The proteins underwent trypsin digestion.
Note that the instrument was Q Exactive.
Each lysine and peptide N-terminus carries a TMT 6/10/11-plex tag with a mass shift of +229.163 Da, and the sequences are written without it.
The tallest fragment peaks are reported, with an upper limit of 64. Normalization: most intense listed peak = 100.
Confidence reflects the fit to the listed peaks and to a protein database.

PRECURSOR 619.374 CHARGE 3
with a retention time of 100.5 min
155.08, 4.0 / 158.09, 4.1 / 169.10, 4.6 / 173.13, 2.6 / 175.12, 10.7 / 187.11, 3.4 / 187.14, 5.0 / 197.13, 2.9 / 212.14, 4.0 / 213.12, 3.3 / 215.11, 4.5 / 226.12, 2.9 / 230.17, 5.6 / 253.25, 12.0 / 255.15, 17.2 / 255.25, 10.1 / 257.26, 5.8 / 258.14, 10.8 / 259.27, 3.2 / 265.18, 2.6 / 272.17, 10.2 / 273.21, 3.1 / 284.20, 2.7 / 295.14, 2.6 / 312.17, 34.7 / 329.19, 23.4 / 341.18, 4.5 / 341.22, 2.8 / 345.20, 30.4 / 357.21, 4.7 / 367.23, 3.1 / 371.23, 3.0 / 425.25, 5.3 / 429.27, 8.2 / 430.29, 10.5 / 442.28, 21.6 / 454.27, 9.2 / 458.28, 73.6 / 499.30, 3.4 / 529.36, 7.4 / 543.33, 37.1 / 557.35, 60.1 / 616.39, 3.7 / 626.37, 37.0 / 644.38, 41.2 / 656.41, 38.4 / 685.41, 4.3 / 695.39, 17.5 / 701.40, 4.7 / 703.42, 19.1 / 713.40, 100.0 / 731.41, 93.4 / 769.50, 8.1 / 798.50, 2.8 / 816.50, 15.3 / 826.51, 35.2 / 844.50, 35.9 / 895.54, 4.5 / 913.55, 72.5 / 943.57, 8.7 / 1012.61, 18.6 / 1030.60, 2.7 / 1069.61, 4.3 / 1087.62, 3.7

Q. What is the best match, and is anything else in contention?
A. DLVSSLVSGLLTIGPR - firm, 99%

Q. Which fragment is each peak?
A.
  155.08 internal GP
  158.09 y1-NH3
  169.10 internal VS-H2O
  175.12 y1
  187.11 internal VS
  230.17 tag ion
  255.15 y2-NH3
  258.14 internal SGL
  272.17 y2
  284.20 internal GLL
  312.17 y3-NH3
  329.19 y3
  345.20 b1
  371.23 internal SGLL
  425.25 y4-NH3
  430.29 a2
  442.28 y4
  458.28 b2
  529.36 a3
  543.33 y5
  557.35 b3
  616.39 a4
  626.37 b4-H2O
  644.38 b4
  656.41 y6
  703.42 a5
  713.40 b5-H2O
  731.41 b5
  769.50 y7
  816.50 a6
  826.51 y8
  844.50 b6
  895.54 y9-H2O
  913.55 y9
  943.57 b7
  1012.61 y10
  1030.60 b8
  1069.61 b9-H2O
  1087.62 b9

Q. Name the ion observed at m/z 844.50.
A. Assignment for m/z 844.50: b6, i.e. the first 6 residues (DLVSSL), charge 1+.